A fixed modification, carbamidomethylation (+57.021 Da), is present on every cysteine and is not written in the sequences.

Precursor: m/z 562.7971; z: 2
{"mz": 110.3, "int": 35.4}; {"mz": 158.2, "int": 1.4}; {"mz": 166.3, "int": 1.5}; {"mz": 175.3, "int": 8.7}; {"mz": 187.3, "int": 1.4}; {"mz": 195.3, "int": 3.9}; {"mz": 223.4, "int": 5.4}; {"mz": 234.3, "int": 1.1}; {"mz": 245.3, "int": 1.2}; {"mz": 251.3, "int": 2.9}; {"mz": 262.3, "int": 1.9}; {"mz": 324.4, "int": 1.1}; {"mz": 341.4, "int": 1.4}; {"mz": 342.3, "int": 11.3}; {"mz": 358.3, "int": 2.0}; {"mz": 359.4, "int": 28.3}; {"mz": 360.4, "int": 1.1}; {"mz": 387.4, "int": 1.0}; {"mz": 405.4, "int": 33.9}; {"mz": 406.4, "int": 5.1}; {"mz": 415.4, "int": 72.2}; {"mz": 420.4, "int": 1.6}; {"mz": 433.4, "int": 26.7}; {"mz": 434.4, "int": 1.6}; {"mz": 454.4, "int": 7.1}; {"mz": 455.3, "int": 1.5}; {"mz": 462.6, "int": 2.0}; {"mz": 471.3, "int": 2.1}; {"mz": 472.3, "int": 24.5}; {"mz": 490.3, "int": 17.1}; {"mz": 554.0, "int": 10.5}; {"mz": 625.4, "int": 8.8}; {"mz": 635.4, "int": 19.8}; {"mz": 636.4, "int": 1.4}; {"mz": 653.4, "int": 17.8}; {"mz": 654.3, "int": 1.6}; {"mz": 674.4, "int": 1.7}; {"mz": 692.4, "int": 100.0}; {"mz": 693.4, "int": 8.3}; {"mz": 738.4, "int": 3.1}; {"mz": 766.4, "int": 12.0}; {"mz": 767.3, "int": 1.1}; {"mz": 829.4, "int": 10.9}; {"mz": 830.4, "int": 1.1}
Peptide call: (-17.03)-QALHGYLPSR
Match probability: 99%
PTMs: cyclisation to pyroglutamate on the N-terminus | Molecular formula: C51H77N15O14 | Calculated mass: 1123.5774 Da | Mass error: +2.0 ppm | Explained intensity: 89% | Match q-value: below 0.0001
Explained peaks:
{"mz": 110.3, "int": 35.4} (H immonium); {"mz": 158.2, "int": 1.4} (unknown); {"mz": 166.3, "int": 1.5} (unknown); {"mz": 175.3, "int": 8.7} (y1); {"mz": 187.3, "int": 1.4} (unknown); {"mz": 195.3, "int": 3.9} (unknown); {"mz": 223.4, "int": 5.4} (unknown); {"mz": 234.3, "int": 1.1} (unknown); {"mz": 245.3, "int": 1.2} (unknown); {"mz": 251.3, "int": 2.9} (unknown); {"mz": 262.3, "int": 1.9} (unknown); {"mz": 324.4, "int": 1.1} (unknown); {"mz": 341.4, "int": 1.4} (unknown); {"mz": 342.3, "int": 11.3} (unknown); {"mz": 358.3, "int": 2.0} (unknown); {"mz": 359.4, "int": 28.3} (y3); {"mz": 360.4, "int": 1.1} (y3 isotope); {"mz": 387.4, "int": 1.0} (unknown); {"mz": 405.4, "int": 33.9} (a4); {"mz": 406.4, "int": 5.1} (unknown); {"mz": 415.4, "int": 72.2} (y7^2+); {"mz": 420.4, "int": 1.6} (unknown); {"mz": 433.4, "int": 26.7} (b4); {"mz": 434.4, "int": 1.6} (b4 isotope); {"mz": 454.4, "int": 7.1} (y4-H2O); {"mz": 455.3, "int": 1.5} (unknown); {"mz": 462.6, "int": 2.0} (unknown); {"mz": 471.3, "int": 2.1} (unknown); {"mz": 472.3, "int": 24.5} (y4); {"mz": 490.3, "int": 17.1} (b5); {"mz": 554.0, "int": 10.5} (p-H2O^2+); {"mz": 625.4, "int": 8.8} (a6); {"mz": 635.4, "int": 19.8} (y5); {"mz": 636.4, "int": 1.4} (unknown); {"mz": 653.4, "int": 17.8} (b6); {"mz": 654.3, "int": 1.6} (b6 isotope); {"mz": 674.4, "int": 1.7} (unknown); {"mz": 692.4, "int": 100.0} (y6); {"mz": 693.4, "int": 8.3} (y6 isotope); {"mz": 738.4, "int": 3.1} (a7); {"mz": 766.4, "int": 12.0} (b7); {"mz": 767.3, "int": 1.1} (b7 isotope); {"mz": 829.4, "int": 10.9} (y7); {"mz": 830.4, "int": 1.1} (y7 isotope)

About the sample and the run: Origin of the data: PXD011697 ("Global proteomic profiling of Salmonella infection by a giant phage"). Sample source (organism): Salmonella phage SPN3US. Sample conditions: material: cells; medium: M9CA medium with glucose. Peptides were produced with trypsin as the protease. What were the spectra measured on? Orbitrap Fusion Lumos. Fragments were measured at unit resolution, so match them within 0.5 m/z.